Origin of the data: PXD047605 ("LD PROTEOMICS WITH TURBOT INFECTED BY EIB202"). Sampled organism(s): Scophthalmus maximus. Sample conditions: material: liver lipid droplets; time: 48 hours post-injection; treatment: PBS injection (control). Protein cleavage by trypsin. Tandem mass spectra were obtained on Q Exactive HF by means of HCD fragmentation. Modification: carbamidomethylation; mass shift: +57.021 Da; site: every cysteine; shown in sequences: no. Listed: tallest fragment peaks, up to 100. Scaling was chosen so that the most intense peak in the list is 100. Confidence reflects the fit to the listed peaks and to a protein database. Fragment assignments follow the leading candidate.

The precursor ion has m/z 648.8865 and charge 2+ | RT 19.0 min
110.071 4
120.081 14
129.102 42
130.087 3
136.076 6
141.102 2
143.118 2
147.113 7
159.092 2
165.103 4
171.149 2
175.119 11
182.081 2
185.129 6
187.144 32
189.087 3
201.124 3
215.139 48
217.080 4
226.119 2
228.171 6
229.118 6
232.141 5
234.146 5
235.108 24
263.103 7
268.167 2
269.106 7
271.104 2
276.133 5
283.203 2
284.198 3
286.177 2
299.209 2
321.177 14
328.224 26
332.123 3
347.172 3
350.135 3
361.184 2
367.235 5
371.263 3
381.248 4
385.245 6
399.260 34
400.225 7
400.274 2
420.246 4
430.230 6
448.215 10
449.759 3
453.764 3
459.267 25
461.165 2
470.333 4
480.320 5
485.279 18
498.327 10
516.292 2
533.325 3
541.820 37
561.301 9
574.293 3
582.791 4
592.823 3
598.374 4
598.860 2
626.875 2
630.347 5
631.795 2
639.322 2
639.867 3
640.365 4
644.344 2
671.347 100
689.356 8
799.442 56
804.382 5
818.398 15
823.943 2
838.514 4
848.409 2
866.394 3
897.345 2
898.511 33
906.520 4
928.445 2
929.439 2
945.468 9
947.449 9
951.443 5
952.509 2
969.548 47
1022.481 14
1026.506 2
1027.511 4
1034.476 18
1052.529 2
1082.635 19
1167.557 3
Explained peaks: {"y6": 671.347, "y7": 799.442, "b2": 215.139, "y9": 969.548, "y10²⁺": 541.820, "b4": 399.260, "y8": 898.511, "a2": 187.144, "b3": 328.224, "y4": 459.267, "y10": 1082.635, "y9²⁺": 485.279, "y1": 175.119, "b5": 498.327, "y7²⁺": 400.225, "internal VK": 228.171, "internal IA": 185.129, "b5-H2O": 480.320, "a5": 470.333, "b4-H2O": 381.248, "y8²⁺": 449.759, "a4": 371.263, "internal IAV": 284.198, "y5": 574.293, "internal AVK": 299.209}
Putative peptide: TLIAVKPDGVQR
Confidence: 99%
Other candidates: nothing close
PTMs: none
Formula: C57H101N17O17
Precursor mass error: +1.8 ppm
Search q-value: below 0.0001
Measured neutral mass: 1295.758 Da
Residues the ladder does not order: T1-L2, G9-Q11
Probably co-isolated: DFSEEQLSEGR (2+), giving y2 232.141, b2 263.103, b3 350.135, y3 361.184, y4 448.215, y5 561.301, y6 689.356, y7 818.398, y8 947.449, y9 1034.476